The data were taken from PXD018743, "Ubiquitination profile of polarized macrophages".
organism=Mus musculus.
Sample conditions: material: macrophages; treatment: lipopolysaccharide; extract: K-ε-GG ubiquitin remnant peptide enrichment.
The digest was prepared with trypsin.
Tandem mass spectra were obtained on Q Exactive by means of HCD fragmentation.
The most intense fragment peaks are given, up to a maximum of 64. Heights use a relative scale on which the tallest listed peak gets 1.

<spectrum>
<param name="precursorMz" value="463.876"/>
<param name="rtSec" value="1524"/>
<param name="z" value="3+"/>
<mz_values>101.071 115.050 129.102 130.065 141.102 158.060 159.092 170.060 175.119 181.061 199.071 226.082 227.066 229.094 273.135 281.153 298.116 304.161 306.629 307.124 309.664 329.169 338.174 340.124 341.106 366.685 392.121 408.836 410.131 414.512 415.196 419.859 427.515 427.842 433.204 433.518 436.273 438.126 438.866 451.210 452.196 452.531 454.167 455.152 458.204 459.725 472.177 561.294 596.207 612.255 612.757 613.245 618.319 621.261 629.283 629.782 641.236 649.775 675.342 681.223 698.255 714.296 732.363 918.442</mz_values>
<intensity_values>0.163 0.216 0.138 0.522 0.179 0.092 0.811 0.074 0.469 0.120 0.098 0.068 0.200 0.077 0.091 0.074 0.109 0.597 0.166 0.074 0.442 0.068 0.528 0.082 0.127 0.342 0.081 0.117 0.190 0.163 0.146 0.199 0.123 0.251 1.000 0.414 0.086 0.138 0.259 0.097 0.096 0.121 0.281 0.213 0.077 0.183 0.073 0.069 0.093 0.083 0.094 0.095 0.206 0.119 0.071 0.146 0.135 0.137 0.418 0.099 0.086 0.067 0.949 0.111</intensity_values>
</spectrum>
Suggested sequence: QDNNWGK[GG]EER [firm, 99%]
Modified residues: a diglycine remnant of ubiquitin on K7 | Elemental formula: C56H84N20O22 | Bonds covered: 6 of 9 | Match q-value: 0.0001 | Protein's organism: Mus musculus | Residues the ladder does not order: Q1-N4
Peak labels: a_1 (101.071); immonium W (159.092); y_1 (175.119); b_2-H2O (226.082); b_2-NH3 (227.066); int. NN (229.094); y_2 (304.161); y_4-H2O^2 (329.169); y_4^2 (338.174); b_3-H2O (340.124); b_3-NH3 (341.106); y_5^2 (366.685); y_3-H2O (415.196); y_3 (433.204); y_6-NH3^2 (451.210); b_4-H2O (454.167); b_4-NH3 (455.152); precursor-NH3^3 (458.204); y_6^2 (459.725); b_4 (472.177); b_5-NH3 (641.236); y_4 (675.342); b_6-NH3 (698.255); y_5 (732.363); y_6 (918.442)